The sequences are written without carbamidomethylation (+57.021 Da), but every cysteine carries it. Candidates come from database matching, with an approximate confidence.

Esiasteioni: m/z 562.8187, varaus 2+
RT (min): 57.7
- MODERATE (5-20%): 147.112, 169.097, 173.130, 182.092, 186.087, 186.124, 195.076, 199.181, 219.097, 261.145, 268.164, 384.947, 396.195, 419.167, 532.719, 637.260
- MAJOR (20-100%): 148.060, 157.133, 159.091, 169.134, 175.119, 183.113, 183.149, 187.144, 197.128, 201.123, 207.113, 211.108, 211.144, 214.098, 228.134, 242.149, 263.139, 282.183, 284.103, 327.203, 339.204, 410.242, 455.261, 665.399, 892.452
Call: LNVQPIQAIE
Estimated confidence: 99%
Lower-ranked matches: none in contention
PTMs: none
Chemical formula: C50H85N13O16
Matched intensity: 30%
Bond coverage: 6 of 9
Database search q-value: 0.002
Organism: Madurella mycetomatis
Order not shown by the fragments: L1-N2, P5-I6, Q7-A8
Fragment annotation:
| m/z | ion |
|---|---|
| 148.06 | y1 |
| 211.11 | b2-NH3 |
| 228.13 | b2 |
| 261.15 | y2 |
| 327.20 | b3 |
| 339.20 | internal-QPI |
| 410.24 | internal-PIQA |
| 455.26 | b4 |
| 665.40 | b6 |

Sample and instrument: The specimen is from Madurella mycetomatis. Conditions of this sample: strain: MM55; material: mycelia; treatment: iron limitation; time: 7 days; medium: iron-deplete yeast nitrogen base with glucose and glutamine, pH 6.5; extract: SDS lysate, FASP tryptic digest. Proteins were subjected to digestion with trypsin. For these measurements the instrument was Q Exactive and fragmentation was done by HCD.